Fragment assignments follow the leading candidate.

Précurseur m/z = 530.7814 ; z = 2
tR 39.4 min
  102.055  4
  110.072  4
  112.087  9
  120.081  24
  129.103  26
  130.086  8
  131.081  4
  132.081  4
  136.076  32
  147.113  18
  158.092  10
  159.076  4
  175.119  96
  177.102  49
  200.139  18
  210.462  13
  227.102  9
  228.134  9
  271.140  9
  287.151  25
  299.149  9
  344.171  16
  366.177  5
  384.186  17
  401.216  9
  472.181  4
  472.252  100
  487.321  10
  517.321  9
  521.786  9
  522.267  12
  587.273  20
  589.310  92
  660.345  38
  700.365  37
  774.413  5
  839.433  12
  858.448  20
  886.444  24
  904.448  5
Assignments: 175.119 = y1+ +R, 401.216 = y3+ +PE, 472.252 = y4+ +A, 587.273 = y5+ +D, 700.365 = y6+ +L, 589.310 = b4+, 660.345 = b5+ +A, 886.444 = b7+ +PE, 158.092 = y1-NH3+, 384.186 = y3-NH3+, 839.433 = y7-NH3+, 344.171 = b2-NH3+, 177.102 = a1+, 858.448 = a7+, 522.267 = p-NH3++, 227.102 = internal PE, 102.055 = imm(E), 112.087 = imm(R-NH3), 120.081 = imm(F)
Proposed sequence: (+57.02)-FRLDAPER (confidence 75%); none of these (confidence 25%)

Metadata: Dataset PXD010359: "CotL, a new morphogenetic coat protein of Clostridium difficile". The sample material stems from Clostridioides difficile 630. The sample: strain: 630; material: spores; extract: total spore proteins, urea 8 M. Protein digestion was performed with trypsin. Measured on Q Exactive HF (HCD).